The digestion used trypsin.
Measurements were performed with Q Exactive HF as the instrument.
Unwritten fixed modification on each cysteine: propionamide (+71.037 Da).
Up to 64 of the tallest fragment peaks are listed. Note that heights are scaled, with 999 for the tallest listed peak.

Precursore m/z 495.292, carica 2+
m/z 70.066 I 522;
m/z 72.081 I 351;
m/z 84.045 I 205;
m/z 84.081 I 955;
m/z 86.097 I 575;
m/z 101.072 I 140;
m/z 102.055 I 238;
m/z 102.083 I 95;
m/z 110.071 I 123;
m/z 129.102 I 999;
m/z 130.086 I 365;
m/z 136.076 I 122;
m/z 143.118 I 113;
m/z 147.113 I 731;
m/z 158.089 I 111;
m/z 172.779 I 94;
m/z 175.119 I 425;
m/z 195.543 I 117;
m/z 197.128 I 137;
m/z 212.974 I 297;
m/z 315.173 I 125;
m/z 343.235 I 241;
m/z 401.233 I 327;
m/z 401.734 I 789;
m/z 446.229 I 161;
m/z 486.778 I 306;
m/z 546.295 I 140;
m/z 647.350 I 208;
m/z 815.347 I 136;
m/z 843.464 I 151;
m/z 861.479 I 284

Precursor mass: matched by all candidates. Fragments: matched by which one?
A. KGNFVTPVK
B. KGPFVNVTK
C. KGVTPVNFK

Choose A, KGNFVTPVK.

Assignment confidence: probable, 95%
Annotated peaks: {"y1 +K": 147.113, "y3 +PV": 343.235, "y8": 861.479, "b5": 546.295, "b6 +T": 647.350, "b8 +PV": 843.464, "y1-H2O": 129.102, "y1-NH3": 130.086, "b6-H2O²⁺": 315.173, "prec-NH3²⁺": 486.778, "immonium P": 70.066, "immonium V": 72.081, "immonium K-NH3": 84.081}